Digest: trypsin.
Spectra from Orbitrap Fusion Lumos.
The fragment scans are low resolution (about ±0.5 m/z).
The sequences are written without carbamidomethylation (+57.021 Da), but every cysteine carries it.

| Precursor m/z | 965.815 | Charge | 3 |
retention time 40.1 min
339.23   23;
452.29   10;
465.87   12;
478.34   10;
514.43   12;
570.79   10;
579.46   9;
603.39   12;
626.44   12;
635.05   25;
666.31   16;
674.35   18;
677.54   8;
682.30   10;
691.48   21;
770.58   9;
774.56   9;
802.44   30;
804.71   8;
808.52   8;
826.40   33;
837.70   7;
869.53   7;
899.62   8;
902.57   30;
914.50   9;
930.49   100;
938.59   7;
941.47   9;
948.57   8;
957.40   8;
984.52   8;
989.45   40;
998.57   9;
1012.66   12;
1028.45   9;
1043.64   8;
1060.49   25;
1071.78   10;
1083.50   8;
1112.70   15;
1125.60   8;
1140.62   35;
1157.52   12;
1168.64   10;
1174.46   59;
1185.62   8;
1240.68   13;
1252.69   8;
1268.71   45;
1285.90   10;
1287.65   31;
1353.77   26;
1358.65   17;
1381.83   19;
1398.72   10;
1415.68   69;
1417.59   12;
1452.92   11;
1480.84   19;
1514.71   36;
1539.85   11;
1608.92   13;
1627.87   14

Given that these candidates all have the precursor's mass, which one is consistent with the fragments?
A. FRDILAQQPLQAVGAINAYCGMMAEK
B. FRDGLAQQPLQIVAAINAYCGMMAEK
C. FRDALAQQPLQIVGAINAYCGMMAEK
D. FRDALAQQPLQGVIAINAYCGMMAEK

FRDALAQQPLQIVGAINAYCGMMAEK, labeled C.

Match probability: 99%
Fragment assignments: b8^2+ (465.87), y4 (478.34), b9^2+ (514.43), b10^2+ (570.79), b5 (603.39), b11^2+ (635.05), y6 (666.31), b6 (674.35), b12^2+ (691.48), b7 (802.44), y7 (826.40), y16-H2O^2+ (869.53), a8 (902.57), b8 (930.49), y8 (989.45), y9 (1060.49), a10 (1112.70), b10 (1140.62), y10-NH3 (1157.52), y10 (1174.46), a11 (1240.68), b11 (1268.71), y11 (1287.65), a12 (1353.77), y12 (1358.65), b12 (1381.83), y13 (1415.68), b13 (1480.84), y14 (1514.71), b15 (1608.92), y15 (1627.87)